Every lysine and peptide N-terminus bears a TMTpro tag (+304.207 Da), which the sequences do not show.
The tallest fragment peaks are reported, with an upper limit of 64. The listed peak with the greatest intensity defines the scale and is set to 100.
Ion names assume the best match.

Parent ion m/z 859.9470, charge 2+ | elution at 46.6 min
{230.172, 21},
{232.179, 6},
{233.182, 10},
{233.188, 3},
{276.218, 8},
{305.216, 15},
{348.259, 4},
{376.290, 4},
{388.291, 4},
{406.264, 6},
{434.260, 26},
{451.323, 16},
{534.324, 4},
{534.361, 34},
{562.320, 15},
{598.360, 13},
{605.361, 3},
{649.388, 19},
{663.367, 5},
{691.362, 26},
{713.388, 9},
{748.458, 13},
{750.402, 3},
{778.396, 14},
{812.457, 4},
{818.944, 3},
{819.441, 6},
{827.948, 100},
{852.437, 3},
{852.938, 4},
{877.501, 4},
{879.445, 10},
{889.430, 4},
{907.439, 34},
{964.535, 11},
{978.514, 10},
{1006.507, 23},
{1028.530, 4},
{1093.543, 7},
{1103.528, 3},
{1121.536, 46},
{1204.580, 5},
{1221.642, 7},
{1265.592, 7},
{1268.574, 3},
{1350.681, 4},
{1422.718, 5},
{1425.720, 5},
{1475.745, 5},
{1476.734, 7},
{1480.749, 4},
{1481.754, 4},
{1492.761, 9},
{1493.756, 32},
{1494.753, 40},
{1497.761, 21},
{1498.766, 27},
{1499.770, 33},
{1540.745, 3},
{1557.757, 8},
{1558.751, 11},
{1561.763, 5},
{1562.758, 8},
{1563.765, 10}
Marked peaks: 451.323 y1 +K; 598.360 y2 +M(ox); 713.388 y3 +D; 812.457 y4 +V; 1028.530 y6 +SE; 434.260 b1 +E; 562.320 b2 +Q; 691.362 b3 +E; 778.396 b4 +S; 907.439 b5 +E; 1006.507 b6 +V; 1121.536 b7 +D; 1268.574 b8 +M(ox); 534.361 y2-CH4SO; 649.388 y3-CH4SO; 748.458 y4-CH4SO; 877.501 y5-CH4SO; 964.535 y6-CH4SO; 1221.642 y8-CH4SO; 889.430 b5-H2O; 1103.528 b7-H2O; 1204.580 b8-CH4SO; 406.264 a1; 534.324 a2; 663.367 a3; 750.402 a4; 879.445 a5; 978.514 a6; 1093.543 a7; 827.948 parent-CH4SO 2+; 305.216 tag ion
Putative peptide: EQESEVDM(ox)K (confidence 99%)
Modifications: oxidation on M8; Elemental formula: C59[13C]14H121N13[15N]4O27S; Calculated monoisotopic mass: 1717.8690 Da; Precursor mass error: +6.1 ppm; Explained intensity: 60%; Backbone bonds with an ion: 8 of 8; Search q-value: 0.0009; Protein's organism: Mus musculus; Precursor neutral mass: 1717.879 Da

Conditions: The sample derives from Mus musculus. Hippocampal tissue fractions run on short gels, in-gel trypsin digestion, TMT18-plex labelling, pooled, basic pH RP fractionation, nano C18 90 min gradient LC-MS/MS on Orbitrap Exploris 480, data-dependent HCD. Conditions of this sample: run type: fraction series; material: hippocampus; fraction: 12. Peptides were generated by digestion with trypsin. Fragmentation by HCD; spectra measured on Orbitrap Exploris 480.